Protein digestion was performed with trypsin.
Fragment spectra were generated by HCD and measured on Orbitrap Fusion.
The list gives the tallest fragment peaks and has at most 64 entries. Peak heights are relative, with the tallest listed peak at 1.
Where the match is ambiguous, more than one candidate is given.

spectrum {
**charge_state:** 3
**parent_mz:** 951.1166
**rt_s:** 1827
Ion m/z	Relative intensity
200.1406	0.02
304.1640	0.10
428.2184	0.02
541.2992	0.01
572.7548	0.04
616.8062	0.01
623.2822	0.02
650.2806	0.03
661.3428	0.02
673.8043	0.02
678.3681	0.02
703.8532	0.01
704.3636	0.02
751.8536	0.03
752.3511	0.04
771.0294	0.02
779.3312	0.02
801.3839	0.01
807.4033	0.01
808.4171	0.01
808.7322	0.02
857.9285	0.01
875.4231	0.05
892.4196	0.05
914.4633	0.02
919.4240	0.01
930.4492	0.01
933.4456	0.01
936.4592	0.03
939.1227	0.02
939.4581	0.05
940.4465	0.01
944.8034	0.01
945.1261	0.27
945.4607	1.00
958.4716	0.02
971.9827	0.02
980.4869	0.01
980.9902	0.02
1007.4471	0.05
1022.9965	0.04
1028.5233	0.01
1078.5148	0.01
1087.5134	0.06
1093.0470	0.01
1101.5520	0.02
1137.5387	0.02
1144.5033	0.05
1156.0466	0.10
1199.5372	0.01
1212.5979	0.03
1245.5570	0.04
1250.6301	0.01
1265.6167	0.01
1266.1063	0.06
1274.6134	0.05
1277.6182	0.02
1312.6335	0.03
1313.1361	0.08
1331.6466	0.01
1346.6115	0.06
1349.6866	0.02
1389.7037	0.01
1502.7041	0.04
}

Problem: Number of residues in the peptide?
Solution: 27 residues long.

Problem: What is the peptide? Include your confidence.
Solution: QVAELHEEGGSLVGVTTHDLESGSDER, 99%

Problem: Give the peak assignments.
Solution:
* 304.1640 = y2
* 650.2806 = y6
* 779.3312 = y7
* 1007.4471 = y9
* 1144.5033 = y10
* 572.7548 = y10++
* 1245.5570 = y11
* 623.2822 = y11++
* 1346.6115 = y12
* 673.8043 = y12++
* 1502.7041 = y14
* 751.8536 = y14++
* 801.3839 = y15++
* 857.9285 = y16++
* 958.4716 = y19++
* 1022.9965 = y20++
* 1087.5134 = y21++
* 1156.0466 = y22++
* 1212.5979 = y23++
* 1312.6335 = y25++
* 875.4231 = y25+++
* 428.2184 = b4
* 541.2992 = b5
* 678.3681 = b6
* 807.4033 = b7
* 936.4592 = b8
* 1137.5387 = b11
* 1250.6301 = b12
* 1349.6866 = b13
* 703.8532 = b14++
* 980.4869 = b19++
* 1101.5520 = b21++
* 1274.6134 = b25++
* 892.4196 = y17-H2O++
* 1078.5148 = y21-H2O++
* 661.3428 = b6-NH3
* 919.4240 = b8-NH3
* 616.8062 = b12-H2O++
* 1389.7037 = b14-NH3
* 914.4633 = b18-NH3++
* 971.9827 = b19-NH3++
* 1028.5233 = b20-NH3++
* 1093.0470 = b21-NH3++
* 1265.6167 = b25-H2O++
* 1266.1063 = b25-NH3++
* 200.1406 = a2
* 945.1261 = precursor-H2O+++
* 945.4607 = precursor-NH3+++
* 752.3511 = y14++ 13C
* 980.9902 = b19++ 13C
* 1313.1361 = y25++ 13C